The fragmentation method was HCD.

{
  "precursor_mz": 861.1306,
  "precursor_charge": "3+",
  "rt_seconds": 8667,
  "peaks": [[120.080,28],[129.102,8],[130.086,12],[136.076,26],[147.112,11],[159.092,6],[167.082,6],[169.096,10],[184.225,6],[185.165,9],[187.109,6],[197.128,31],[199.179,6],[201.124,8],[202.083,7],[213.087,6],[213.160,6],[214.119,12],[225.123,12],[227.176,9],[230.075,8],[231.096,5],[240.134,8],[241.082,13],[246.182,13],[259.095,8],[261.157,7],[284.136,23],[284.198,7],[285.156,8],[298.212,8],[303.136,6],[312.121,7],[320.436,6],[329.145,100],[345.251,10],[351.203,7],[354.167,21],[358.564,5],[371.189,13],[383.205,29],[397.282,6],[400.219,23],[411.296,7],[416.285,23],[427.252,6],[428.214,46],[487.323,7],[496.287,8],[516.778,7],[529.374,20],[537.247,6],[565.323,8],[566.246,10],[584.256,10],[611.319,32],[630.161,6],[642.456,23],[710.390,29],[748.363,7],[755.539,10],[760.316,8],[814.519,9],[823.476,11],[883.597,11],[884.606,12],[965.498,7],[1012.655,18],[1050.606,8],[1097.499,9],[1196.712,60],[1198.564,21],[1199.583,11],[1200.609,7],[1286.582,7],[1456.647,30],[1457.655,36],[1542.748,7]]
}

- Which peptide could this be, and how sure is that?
  [Gln->pyro-Glu]-QIEETIDRETSGNLEQLLLAVVK
How sure: confident
Next best: none close

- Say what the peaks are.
  147.112,y1
246.182,y2
345.251,y3
416.285,y4
529.374,y5
642.456,y6
755.539,y7
883.597,y8
1012.655,y9
225.123,b2
354.167,b3
584.256,b5
1097.499,b9
1198.564,b10
1456.647,b13
129.102,y1-H2O
130.086,y1-NH3
566.246,b5-H2O
197.128,a2
284.198,internal LAV
285.156,internal GNL
298.212,internal LLA
397.282,internal LLAV
411.296,internal LLLA
884.606,y8 isotope
1457.655,b13 isotope

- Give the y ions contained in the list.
  y1, y2, y3, y4, y5, y6, y7, y8 and y9.